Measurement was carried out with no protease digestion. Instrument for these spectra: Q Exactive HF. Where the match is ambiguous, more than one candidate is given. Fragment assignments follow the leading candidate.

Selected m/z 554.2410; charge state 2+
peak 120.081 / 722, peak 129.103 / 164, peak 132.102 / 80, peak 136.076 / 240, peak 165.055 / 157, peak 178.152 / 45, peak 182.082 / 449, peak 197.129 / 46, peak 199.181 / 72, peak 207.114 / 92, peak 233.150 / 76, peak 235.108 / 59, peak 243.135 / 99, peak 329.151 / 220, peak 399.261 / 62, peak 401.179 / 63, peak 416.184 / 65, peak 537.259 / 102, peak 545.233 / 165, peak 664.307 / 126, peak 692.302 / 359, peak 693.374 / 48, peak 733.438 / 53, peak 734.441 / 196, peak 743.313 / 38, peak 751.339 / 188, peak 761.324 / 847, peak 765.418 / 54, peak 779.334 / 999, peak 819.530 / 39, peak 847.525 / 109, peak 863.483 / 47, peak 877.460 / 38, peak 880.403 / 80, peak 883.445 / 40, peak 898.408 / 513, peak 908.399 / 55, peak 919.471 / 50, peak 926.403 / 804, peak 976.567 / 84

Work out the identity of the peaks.
y_1 at 182.082, y_2 at 329.151, y_3 at 416.184, b_3 at 401.179, b_5 at 545.233, b_6 at 692.302, b_7 at 779.334, b_8 at 926.403, b_7-H2O at 761.324, b_8-H2O at 908.399, a_6 at 664.307, a_7 at 751.339, a_8 at 898.408, SF-CO internal at 207.114, SF internal at 235.108, immonium F at 120.081, immonium Y at 136.076

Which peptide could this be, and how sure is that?
REDGSFSFY 0.99

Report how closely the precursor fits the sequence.
Calculated m/z 554.2407 implies an error of +0.5 ppm.